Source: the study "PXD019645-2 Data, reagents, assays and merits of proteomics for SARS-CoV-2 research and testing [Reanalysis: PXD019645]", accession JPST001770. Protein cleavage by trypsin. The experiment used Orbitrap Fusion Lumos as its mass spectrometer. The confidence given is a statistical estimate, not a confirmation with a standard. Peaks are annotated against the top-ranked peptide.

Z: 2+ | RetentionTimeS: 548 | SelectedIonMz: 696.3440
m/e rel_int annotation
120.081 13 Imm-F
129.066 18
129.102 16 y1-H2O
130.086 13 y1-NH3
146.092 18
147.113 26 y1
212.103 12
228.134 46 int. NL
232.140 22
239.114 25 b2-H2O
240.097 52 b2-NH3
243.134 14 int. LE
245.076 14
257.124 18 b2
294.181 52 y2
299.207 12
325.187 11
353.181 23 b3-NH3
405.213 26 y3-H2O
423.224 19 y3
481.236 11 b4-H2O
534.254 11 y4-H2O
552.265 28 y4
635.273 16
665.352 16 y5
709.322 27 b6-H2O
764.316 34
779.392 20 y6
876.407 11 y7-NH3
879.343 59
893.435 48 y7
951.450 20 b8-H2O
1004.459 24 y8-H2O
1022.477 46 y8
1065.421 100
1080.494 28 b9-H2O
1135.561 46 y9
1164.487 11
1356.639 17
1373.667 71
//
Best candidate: QQLENNLEEFK, probability 0.99
Modifications: none; Chemical formula: C60H94N16O22; Calculated monoisotopic mass: 1390.6729 Da; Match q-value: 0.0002; Measured neutral mass: 1390.673 Da